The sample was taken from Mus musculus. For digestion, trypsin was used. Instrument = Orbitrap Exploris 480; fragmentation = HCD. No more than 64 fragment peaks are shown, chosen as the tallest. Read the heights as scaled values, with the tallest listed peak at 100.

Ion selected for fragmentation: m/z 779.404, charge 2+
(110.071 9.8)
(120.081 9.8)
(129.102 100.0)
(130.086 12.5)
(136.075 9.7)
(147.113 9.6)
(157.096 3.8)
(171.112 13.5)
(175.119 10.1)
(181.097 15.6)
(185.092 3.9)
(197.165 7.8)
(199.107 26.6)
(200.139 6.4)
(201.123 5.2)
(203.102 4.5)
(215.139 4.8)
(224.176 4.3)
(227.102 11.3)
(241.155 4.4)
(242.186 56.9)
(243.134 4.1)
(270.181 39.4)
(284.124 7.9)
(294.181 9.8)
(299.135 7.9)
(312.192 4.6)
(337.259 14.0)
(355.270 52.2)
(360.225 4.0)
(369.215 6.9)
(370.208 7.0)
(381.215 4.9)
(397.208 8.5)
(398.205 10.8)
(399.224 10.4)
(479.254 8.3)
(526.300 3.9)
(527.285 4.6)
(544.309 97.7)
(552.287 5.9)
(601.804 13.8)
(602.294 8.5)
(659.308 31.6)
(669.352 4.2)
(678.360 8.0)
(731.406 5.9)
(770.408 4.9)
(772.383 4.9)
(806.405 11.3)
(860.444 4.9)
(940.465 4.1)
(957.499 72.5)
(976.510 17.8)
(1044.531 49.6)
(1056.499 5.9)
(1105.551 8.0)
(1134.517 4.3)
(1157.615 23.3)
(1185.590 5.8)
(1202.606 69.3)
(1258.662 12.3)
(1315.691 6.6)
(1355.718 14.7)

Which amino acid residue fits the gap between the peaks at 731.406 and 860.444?
The separation is 129.038, consistent with glutamate (E) at residue mass 129.043.

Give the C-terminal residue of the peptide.
It is arginine (R).

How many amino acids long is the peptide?
14 residues in total.

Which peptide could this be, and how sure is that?
TTPTLSPEELLNSR
Confidence: probable, 90%
Runners-up: none close

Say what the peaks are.
957.50: y8
1044.53: y9
1157.62: y10
1355.72: y12
1258.66: y11
399.22: int. PTLS
175.12: y1
294.18: int. PTL-H2O
479.25: y8²⁺
678.36: y12²⁺
731.41: y6
860.44: y7
770.41: precursor-H2O²⁺
312.19: int. PTL
203.10: b2
669.35: y12-H2O²⁺
940.47: y8-NH3
185.09: b2-H2O
Probable co-eluting peptide: LKIPEGLFDPSNVK/2 at m/z 778.94, with y1 147.11, b2 242.19, b3 355.27, y3 360.23, y5 544.31, y7 806.41, y9 976.51, y10 1105.55, y11 1202.61, y12 1315.69